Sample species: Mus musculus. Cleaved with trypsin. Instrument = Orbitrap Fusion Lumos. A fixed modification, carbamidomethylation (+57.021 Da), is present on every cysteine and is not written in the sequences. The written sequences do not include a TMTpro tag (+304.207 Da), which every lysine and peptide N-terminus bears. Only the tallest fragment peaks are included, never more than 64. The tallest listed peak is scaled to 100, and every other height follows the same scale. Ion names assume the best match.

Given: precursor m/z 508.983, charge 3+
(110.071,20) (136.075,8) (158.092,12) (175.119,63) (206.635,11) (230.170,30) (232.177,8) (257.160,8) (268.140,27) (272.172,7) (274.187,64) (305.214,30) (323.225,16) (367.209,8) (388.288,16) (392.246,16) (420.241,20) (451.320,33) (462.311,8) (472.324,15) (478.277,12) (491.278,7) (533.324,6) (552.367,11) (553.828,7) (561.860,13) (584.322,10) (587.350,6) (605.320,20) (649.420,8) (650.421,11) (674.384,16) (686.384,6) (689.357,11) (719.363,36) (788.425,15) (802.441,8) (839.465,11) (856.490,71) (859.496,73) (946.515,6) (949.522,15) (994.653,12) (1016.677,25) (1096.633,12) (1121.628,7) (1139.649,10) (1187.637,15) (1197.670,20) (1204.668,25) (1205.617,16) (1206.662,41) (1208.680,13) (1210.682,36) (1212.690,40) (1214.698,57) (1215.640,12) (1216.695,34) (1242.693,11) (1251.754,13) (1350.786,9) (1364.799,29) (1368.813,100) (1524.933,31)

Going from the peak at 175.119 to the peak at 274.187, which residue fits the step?
Here the gap is 99.068, a match for valine (V) with its residue mass of 99.068.

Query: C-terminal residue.
That is arginine (R).

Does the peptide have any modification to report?
Nope.

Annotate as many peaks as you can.
y1+ = 175.119 | y2+ = 274.187 | y6+ = 689.357 | y7+ = 788.425 | b3++ = 462.311 | b4+ = 994.653 | b5++ = 561.860 | b6+ = 1251.754 | y1-NH3+ = 158.092 | y2-NH3+ = 257.160 | precursor+ = 1524.933 | whole tag = 305.214

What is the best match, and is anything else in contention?
1. KVSAQEVR - almost certain

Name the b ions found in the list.
b3, b4, b5 and b6.

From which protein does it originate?
Ezrin (Ezr, P26040), residues 64 to 71.